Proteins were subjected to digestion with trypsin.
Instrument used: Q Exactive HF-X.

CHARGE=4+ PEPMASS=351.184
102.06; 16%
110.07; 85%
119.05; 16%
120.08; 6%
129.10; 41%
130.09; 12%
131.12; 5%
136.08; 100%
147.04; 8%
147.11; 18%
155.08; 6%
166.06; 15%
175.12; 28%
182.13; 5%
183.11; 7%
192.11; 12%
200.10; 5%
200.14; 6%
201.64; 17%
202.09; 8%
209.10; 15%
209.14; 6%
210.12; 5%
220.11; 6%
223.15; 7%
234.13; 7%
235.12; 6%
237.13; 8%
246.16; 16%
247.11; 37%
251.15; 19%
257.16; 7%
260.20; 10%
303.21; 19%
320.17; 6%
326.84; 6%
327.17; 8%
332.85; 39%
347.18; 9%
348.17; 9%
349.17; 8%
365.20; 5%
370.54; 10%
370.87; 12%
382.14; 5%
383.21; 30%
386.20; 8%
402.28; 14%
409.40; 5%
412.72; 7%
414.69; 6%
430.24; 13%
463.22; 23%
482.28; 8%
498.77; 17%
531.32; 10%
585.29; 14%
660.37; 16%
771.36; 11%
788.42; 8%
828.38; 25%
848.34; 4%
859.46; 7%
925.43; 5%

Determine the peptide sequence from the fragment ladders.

The 4+ precursor ion, m/z 351.184, has neutral mass 1400.707 Da.

y ions, from the C-terminus, starting at water plus a proton (19.018):
y1 175.12: +156.10 = R
y2 303.21: +128.09 = K
y3 402.28: +99.07 = V
y4 531.32: +129.04 = E
y5 660.37: +129.05 = E
y6 788.42: +128.05 = Q
y7 859.46: +71.04 = A
The whole peptide (MH+) lies 542.25 above the last y ion, matching residues left unassigned

These singly charged ions give only part of the sequence: [gap 542.25]AQEEVKR.

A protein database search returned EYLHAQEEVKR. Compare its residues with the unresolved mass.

EYLH accounts for the 542.25 gap (calc. 542.249).
The peptide's calculated mass is 1400.705 Da.

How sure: almost certain
Labelled peaks: y(1) 175.12 | y(2) 303.21 | y(3) 402.28 | y(3)^2+ 201.64 | y(4) 531.32 | y(5) 660.37 | y(6) 788.42 | y(7) 859.46 | y(7)^2+ 430.24 | y(8)^2+ 498.77 | y(8)^3+ 332.85 | y(9)^3+ 370.54 | y(4)-H2O^2+ 257.16 | y(6)-NH3^2+ 386.20 | a(1) 102.06 | internal-AQ 200.10 | internal-HA 209.10 | internal-LH-CO 223.15 | internal-LH 251.15 | H immonium 110.07 | Y immonium 136.08 | y(9)^3+ isotope 370.87